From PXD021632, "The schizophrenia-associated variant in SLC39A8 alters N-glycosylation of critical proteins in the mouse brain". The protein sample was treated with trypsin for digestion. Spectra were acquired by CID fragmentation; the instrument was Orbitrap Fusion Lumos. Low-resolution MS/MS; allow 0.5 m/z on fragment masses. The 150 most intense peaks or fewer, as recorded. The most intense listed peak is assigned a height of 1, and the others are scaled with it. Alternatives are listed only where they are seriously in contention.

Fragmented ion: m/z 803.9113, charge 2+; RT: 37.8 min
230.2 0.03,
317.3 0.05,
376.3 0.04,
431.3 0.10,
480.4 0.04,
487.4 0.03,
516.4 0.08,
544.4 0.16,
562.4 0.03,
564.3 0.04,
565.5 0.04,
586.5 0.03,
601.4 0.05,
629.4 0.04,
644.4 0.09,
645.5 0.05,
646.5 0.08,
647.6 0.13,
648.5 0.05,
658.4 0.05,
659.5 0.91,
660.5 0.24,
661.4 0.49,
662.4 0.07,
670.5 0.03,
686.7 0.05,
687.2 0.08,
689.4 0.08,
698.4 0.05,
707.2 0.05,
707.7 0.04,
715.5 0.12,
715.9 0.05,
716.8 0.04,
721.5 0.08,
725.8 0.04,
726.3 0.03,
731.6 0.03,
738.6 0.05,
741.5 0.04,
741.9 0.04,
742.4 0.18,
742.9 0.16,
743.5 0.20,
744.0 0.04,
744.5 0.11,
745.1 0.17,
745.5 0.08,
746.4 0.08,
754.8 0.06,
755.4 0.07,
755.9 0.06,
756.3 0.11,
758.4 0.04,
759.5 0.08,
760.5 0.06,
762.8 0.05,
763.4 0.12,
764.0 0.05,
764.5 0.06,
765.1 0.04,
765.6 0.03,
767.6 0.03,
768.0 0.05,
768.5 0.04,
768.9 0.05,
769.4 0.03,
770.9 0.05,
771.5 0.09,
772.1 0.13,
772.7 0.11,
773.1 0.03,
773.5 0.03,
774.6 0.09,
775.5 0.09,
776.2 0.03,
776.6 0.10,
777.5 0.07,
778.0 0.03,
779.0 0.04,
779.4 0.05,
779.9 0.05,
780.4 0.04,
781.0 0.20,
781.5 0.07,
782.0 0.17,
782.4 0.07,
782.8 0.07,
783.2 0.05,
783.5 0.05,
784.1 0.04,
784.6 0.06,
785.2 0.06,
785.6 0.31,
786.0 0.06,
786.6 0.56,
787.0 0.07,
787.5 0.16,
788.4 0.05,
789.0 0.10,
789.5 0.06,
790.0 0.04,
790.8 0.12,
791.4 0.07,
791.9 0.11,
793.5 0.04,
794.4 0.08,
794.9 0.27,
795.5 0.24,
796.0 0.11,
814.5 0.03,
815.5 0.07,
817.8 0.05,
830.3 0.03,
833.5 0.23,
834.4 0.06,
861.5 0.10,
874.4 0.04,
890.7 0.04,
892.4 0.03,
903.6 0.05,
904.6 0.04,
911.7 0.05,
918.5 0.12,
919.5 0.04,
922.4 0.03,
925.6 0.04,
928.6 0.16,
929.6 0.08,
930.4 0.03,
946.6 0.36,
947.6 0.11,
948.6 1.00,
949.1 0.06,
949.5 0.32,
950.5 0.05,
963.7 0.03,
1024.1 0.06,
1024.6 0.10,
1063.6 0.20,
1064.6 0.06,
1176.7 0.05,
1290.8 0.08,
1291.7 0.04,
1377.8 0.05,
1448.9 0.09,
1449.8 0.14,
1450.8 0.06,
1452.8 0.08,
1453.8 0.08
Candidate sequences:
1. (+229.16)-SNIDSSIPSGSTGR: very strong, 99%
Precursor mass error: -5.0 ppm
Explained intensity: 36%
Cleavages seen: 8 of 13
Measured neutral mass: 1605.808 Da
Cleavage: one end was not made by the enzyme
Order not shown by the fragments: S9-R14
Annotation: b1 at 317.3; b2 at 431.3; a3 at 516.4; b3 at 544.4; y6 at 564.3; y7-NH3 at 644.4; y7-NH3 isotope at 645.5; b4 at 659.5; b4 isotope at 660.5; y7 at 661.4; y7 isotope at 662.4; b5 at 746.4; y8 at 774.6; p-H2O²⁺ at 794.9; b6-H2O at 815.5; b6 at 833.5; b6 isotope at 834.4; y9 at 861.5; b7-H2O at 928.6; b7 at 946.6; b7 isotope at 947.6; y10 at 948.6; y11 at 1063.6; y11 isotope at 1064.6; y12 at 1176.7; y13 at 1290.8; y13 isotope at 1291.7